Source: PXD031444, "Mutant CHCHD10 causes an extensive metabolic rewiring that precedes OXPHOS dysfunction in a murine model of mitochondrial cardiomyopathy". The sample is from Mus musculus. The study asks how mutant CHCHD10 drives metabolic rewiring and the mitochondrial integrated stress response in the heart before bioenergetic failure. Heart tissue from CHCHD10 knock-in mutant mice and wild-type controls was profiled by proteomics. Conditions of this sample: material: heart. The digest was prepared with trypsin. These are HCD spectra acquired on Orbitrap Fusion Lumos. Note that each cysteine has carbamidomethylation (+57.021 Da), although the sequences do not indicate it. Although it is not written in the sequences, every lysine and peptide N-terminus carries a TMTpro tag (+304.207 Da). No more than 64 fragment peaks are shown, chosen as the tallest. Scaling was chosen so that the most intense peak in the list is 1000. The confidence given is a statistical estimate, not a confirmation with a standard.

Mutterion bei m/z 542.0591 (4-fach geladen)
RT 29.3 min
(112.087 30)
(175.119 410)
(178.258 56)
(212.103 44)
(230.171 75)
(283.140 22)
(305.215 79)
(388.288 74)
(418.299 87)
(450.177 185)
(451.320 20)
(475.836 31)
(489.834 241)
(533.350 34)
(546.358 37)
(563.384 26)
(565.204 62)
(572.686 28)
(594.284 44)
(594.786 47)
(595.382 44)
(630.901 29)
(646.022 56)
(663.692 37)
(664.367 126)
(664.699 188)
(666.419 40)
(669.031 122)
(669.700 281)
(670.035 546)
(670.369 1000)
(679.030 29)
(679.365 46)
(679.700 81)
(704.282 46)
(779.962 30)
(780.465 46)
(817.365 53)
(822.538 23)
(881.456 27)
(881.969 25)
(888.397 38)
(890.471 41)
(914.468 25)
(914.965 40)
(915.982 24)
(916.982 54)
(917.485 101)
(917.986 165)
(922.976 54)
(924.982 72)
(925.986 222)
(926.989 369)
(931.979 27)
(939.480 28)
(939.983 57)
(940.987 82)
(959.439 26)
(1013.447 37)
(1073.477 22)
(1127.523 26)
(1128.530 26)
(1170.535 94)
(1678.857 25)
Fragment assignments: 175.12 -> y1 +R, 450.18 -> y3 +CD, 565.20 -> y4 +D, 594.28 -> y10 2+, 418.30 -> b1 +L, 546.36 -> b2 +Q, 489.83 -> b3 2+ +K, 595.38 -> b5 2+ +PN, 630.90 -> b6 2+ +A, 666.42 -> b7 2+ +A, 572.69 -> b10 3+ +IRD, 664.37 -> b12 3+ +CD, 704.28 -> y5-NH3, 817.37 -> y6-NH3, 888.40 -> y7-NH3, 959.44 -> y8-NH3, 1073.48 -> y9-NH3, 1170.54 -> y10-NH3, 283.14 -> int(PNA), 112.09 -> Imm-R-NH3, 305.22 -> intact tag, 594.79 -> y10 2+ M+1, 664.70 -> b12 3+ M+1
Possible peptides:
#1 LQKPNAAIRDCDR (prob. 99%)
Modifications: only the fixed ones | Monoisotopic mass: 2164.2032 Da | Precursor error: +1.9 ppm | Intensity explained: 32% | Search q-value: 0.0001 | Protein match: Hsc70-interacting protein (St13, Q99L47) | Location: 160-172 | Organism: Mus musculus | Measured neutral mass: 2164.207 Da | Order not shown by the fragments: P4-N5, I8-R9, C11-D12